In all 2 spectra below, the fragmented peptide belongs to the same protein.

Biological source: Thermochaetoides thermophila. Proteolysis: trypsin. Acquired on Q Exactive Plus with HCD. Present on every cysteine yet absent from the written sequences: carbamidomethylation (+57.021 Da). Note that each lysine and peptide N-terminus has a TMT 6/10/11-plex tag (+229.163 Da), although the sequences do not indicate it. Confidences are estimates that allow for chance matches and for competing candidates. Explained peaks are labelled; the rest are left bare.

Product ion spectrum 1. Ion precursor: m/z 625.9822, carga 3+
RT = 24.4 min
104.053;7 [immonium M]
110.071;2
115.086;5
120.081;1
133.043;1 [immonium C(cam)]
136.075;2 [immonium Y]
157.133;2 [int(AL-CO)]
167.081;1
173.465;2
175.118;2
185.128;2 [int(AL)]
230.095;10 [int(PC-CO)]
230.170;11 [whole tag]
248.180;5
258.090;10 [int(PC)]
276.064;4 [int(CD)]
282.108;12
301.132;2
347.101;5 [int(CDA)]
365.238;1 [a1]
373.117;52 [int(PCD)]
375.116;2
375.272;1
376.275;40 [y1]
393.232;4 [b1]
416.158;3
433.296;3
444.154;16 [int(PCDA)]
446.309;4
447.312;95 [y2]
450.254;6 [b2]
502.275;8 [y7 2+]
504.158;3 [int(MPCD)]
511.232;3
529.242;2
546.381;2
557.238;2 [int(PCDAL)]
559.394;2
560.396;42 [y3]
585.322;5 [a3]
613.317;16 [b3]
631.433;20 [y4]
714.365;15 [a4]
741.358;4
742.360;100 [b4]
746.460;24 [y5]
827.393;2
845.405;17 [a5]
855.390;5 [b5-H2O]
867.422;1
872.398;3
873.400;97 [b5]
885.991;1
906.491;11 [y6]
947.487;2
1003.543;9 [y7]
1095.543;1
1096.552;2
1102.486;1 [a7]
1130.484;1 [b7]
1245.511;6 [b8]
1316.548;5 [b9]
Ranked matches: {"YGYEMPCDALAK": "99%"}

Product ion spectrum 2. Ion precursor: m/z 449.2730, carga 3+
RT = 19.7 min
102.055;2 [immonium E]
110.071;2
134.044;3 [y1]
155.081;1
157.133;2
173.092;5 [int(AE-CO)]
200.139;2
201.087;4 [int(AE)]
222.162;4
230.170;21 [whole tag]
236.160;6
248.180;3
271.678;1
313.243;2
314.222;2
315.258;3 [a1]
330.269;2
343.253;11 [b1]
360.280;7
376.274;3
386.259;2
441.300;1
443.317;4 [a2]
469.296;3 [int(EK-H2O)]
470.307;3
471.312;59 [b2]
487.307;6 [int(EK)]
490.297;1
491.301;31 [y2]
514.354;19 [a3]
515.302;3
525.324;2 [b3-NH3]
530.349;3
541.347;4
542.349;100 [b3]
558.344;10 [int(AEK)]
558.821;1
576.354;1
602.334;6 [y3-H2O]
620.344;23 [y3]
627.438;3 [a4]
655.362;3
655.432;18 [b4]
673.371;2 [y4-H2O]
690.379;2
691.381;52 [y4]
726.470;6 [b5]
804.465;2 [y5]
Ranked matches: {"LQAIAEKD": "99%"}

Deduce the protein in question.
Proteasome alpha-type subunits domain-containing protein (CTHT_0063920, G0SEJ0, Chaetomium thermophilum).

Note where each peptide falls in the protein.
YGYEMPCDALAK (103-114), LQAIAEKD (247-254).

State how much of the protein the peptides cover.
20 of 254 residues, which is 8%.